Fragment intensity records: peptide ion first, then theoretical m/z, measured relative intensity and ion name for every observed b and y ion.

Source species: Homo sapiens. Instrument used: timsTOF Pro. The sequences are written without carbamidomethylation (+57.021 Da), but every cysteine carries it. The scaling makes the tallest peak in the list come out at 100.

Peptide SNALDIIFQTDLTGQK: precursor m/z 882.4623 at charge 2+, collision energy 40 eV
273.12; 31 = b(3) | 386.20; 38 = b(4) | 433.24; 42 = y(4) | 501.23; 33 = b(5) | 546.32; 13 = y(5)
614.31; 100 = b(6) | 727.40; 48 = b(7) | 762.40; 51 = y(7) | 890.46; 71 = y(8) | 1037.53; 29 = y(9)
1150.61; 77 = y(10) | 1218.60; 31 = b(11) | 1263.69; 5 = y(11) | 1378.72; 32 = y(12) | 1617.81; 23 = b(15)

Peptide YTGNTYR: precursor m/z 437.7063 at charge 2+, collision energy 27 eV
439.23; 62 = y(3) | 537.23; 84 = b(5) | 553.27; 53 = y(4) | 610.29; 59 = y(5) | 711.34; 100 = y(6)

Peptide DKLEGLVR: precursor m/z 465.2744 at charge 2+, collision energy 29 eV
244.13; 35 = b(2) | 357.21; 15 = b(3) | 387.27; 15 = y(3) | 444.29; 27 = y(4) | 573.34; 43 = y(5)
686.42; 100 = y(6)

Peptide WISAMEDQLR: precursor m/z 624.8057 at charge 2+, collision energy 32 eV
416.26; 69 = y(3) | 531.29; 45 = y(4) | 589.28; 59 = b(5) | 660.33; 100 = y(5) | 791.37; 30 = y(6)
862.41; 43 = y(7) | 949.44; 56 = y(8) | 1062.52; 82 = y(9)

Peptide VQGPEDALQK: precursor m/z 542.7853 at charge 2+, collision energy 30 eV
459.29; 49 = y(4) | 574.32; 27 = y(5) | 703.36; 28 = y(6) | 800.41; 25 = y(7) | 857.44; 100 = y(8)

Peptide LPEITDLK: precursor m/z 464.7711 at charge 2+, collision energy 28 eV
260.20; 100 = y(2) | 375.22; 57 = y(3) | 476.27; 69 = y(4) | 589.36; 88 = y(5) | 718.40; 83 = y(6)
815.45; 100 = y(7)

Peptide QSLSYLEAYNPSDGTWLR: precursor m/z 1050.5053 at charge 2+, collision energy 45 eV
416.21; 57 = b(4) | 474.28; 87 = y(3) | 579.28; 68 = b(5) | 632.35; 52 = y(5) | 692.36; 41 = b(6)
747.38; 70 = y(6) | 821.40; 66 = b(7) | 834.41; 46 = y(7) | 892.44; 42 = b(8) | 931.46; 82 = y(8)
1045.51; 100 = y(9) | 1055.50; 32 = b(9) | 1169.55; 55 = b(10) | 1208.57; 55 = y(10) | 1279.61; 40 = y(11)
1408.65; 49 = y(12) | 1521.73; 45 = y(13)

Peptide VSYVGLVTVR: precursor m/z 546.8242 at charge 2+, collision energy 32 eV
274.19; 2 = y(2) | 350.17; 5 = b(3) | 375.24; 3 = y(3) | 449.24; 2 = b(4) | 474.30; 11 = y(4)
506.26; 1 = b(5) | 587.39; 5 = y(5) | 619.34; 1 = b(6) | 644.41; 100 = y(6) | 718.41; 2 = b(7)
743.48; 35 = y(7) | 819.46; 1 = b(8) | 906.54; 19 = y(8) | 918.53; 1 = b(9) | 993.57; 18 = y(9)

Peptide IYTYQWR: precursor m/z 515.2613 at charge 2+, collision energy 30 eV
361.20; 20 = y(2) | 489.26; 22 = y(3) | 652.32; 46 = y(4) | 753.37; 84 = y(5) | 916.43; 100 = y(6)